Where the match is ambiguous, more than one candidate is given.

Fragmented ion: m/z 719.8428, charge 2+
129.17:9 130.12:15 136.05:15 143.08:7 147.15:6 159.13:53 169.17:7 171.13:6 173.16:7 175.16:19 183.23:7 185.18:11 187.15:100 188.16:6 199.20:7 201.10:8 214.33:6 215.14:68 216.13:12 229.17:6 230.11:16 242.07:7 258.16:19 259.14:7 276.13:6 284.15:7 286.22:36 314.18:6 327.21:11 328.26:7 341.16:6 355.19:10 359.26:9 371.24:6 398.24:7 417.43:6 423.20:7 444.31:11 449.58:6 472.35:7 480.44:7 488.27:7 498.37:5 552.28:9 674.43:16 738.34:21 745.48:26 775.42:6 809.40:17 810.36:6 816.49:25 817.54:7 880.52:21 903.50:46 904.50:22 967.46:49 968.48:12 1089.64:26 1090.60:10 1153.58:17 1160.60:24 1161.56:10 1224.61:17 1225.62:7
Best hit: TLAWSAAWEM[Oxidation]TR (prob. 99%)
Modified residues: oxidation on M10; Elemental formula: C64H95N17O19S; Precursor error: -0.0 ppm; Explained intensity: 51%; Backbone bonds with an ion: 10 of 11; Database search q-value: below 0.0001; From protein: Aminopeptidase N (MSMEI_4573, I7FI17); Protein positions: 568-579; Order not shown by the fragments: T1-L2
Labelled peaks: 159.13 immonium W, 175.16 y1, 187.15 a2, 215.14 b2, 258.16 a3 or y2-18, 276.13 y2, 286.22 b3, 423.20 y3, 444.31 a4, 472.35 b4, 552.28 y4, 738.34 y5, 809.40 y6, 810.36 y6 13C, 880.52 y7, 967.46 y8, 968.48 y8 13C, 1153.58 y9, 1224.61 y10, 1225.62 y10 13C

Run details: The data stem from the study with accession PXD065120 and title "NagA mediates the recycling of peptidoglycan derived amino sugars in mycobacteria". Organism of origin: Mycolicibacterium smegmatis. Sample conditions: material: whole cells; medium: Middlebrook 7H9; time: mid-exponential phase (OD600 0.8); genotype: wild type. The protease here was trypsin. Instrument = Orbitrap Fusion. Fragment tolerance: 0.5 m/z.